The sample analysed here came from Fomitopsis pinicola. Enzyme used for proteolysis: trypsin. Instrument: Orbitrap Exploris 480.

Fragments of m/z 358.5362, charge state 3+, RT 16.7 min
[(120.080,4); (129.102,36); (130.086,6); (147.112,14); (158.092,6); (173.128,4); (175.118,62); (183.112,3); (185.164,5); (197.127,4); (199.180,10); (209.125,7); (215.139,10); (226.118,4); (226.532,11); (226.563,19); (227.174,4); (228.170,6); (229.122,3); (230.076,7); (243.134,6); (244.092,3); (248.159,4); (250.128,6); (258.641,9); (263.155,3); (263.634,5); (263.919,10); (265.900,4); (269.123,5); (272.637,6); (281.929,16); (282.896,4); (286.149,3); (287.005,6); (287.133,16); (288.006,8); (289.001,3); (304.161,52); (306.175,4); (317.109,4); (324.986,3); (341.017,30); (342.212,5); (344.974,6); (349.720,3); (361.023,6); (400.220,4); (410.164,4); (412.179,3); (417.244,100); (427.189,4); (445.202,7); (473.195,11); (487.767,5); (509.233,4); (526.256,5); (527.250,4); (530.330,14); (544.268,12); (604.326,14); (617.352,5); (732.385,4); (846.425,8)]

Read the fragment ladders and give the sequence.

The precursor ion (m/z 358.5362, charge 3+) has a neutral mass of 1072.587 Da.

y ions read from the C-terminal end; the starting point is water plus a proton (19.018):
y1 175.118: +156.100 = R
y2 304.161: +129.043 = E
y3 417.244: +113.083 = L/I
y4 530.330: +113.086 = L/I
y5 617.352: +87.022 = S
y6 732.385: +115.033 = D
y7 846.425: +114.040 = N
The gap from the last y ion to the whole peptide (MH+) is 227.17, which corresponds to maybe K + V; order not shown

Here is the b series, read from the N-terminus and starting from a proton (1.007):
b2 228.170: +227.163 = maybe K + V; order not shown
b3 342.212: +114.042 = N
b5 544.268: +202.056 = maybe D + S; order not shown

Reading, N- to C-terminus: (227.163 Da)NDSLLER (unresolved stretches are given as masses). Read L as L or I.

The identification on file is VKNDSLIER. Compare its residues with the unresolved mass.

227.163: VK, 227.163 by calculation
Peptide mass: 1072.588 Da (calculated).

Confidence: confident, 99%
Assignments: 175.118 is y1+ | 304.161 is y2+ | 417.244 is y3+ | 209.125 is y3++ | 530.330 is y4+ | 617.352 is y5+ | 732.385 is y6+ | 846.425 is y7+ | 487.767 is y8++ | 228.170 is b2+ | 342.212 is b3+ | 229.122 is b4++ | 544.268 is b5+ | 272.637 is b5++ | 158.092 is y1-NH3+ | 286.149 is y2-H2O+ | 287.133 is y2-NH3+ | 400.220 is y3-NH3+ | 526.256 is b5-H2O+ | 527.250 is b5-NH3+ | 263.634 is b5-H2O++ | 199.180 is int LI-CO | 215.139 is int IE-CO | 227.174 is int LI | 230.076 is int ND | 243.134 is int IE | 317.109 is int NDS | 445.202 is int KNDS